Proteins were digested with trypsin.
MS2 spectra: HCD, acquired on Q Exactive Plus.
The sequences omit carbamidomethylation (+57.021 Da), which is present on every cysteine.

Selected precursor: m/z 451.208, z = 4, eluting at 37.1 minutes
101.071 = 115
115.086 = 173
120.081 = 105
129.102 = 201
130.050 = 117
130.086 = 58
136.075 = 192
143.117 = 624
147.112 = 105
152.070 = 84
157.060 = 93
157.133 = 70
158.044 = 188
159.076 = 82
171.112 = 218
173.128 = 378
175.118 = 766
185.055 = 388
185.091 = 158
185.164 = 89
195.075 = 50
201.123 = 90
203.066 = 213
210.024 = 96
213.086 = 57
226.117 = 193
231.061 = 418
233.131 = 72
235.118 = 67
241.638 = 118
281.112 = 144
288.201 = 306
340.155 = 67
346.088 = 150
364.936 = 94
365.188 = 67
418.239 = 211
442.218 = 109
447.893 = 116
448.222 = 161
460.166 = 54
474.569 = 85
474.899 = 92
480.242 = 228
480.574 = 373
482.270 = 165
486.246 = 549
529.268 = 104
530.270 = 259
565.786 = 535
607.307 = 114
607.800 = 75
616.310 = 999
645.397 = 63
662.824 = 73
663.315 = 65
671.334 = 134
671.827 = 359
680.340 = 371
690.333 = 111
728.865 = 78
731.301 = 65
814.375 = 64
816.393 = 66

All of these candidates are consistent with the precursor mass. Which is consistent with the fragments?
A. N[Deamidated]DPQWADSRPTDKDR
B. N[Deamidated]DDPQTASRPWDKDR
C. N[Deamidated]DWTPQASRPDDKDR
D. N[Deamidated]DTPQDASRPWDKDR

B: N[Deamidated]DDPQTASRPWDKDR.

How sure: high
Explained peaks: 616.310 [y10++], 175.118 [y1+], 486.246 [y12+++], 565.786 [y9++], 231.061 [b2+], 680.340 [y11++], 671.827 [y11-NH3++], 530.270 [y8++], 203.066 [a2+], 418.239 [y3+], 226.117 [PQ internal], 185.091 [DP-CO internal], 346.088 [b3+], 671.334 [y11-H2O++], 101.071 [imm Q], 607.307 [y10-H2O++], 364.936 [y12++++], 159.076 [AS internal], 728.865 [y12++], 607.800 [y10-NH3++], 365.188 [y12++++ isotope], 816.393 [y6+], 213.086 [DP internal]